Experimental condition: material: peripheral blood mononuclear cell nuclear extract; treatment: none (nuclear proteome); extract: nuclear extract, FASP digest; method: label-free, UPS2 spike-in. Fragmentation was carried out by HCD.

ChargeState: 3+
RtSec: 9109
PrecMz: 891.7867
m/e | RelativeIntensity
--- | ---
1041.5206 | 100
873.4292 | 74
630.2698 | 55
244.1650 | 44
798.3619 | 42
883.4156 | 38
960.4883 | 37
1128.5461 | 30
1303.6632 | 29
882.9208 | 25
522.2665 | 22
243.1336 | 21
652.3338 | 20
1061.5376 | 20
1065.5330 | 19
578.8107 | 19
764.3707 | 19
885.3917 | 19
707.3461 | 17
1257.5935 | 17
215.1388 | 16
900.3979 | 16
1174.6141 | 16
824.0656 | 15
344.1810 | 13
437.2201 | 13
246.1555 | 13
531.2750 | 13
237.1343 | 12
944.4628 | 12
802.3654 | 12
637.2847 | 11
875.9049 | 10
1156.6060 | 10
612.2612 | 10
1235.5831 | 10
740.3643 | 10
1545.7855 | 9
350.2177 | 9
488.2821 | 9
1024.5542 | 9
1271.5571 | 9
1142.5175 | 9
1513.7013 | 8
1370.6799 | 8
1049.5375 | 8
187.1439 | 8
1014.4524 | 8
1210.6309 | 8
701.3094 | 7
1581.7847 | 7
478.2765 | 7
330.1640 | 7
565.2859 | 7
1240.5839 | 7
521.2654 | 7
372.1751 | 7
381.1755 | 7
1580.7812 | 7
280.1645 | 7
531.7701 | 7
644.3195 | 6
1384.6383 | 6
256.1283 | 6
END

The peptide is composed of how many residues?
Its length is 26 residues.

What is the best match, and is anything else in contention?
VHIQNDGPVTIELESPAPGTATSDPK
Match probability: 99%

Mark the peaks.
y11 at 1041.5206, y9 at 873.4292, y2 at 244.1650, b9 at 960.4883, y12 at 1128.5461, b12 at 1303.6632, b10-H2O++ at 522.2665, int IE at 243.1336, b12++ at 652.3338, b10 at 1061.5376, b11-H2O++ at 578.8107, b7 at 764.3707, b6 at 707.3461, y13 at 1257.5935, int TI at 215.1388, b11 at 1174.6141, int TIE at 344.1810, y9++ at 437.2201, b10++ at 531.2750, b2 at 237.1343, y10 at 944.4628, b11-H2O at 1156.6060, b14 at 1545.7855, b3 at 350.2177, y14 at 1370.6799, int TI-CO at 187.1439, b4 at 478.2765, int LES at 330.1640, y11++ at 521.2654, int ELE at 372.1751, int SPA at 256.1283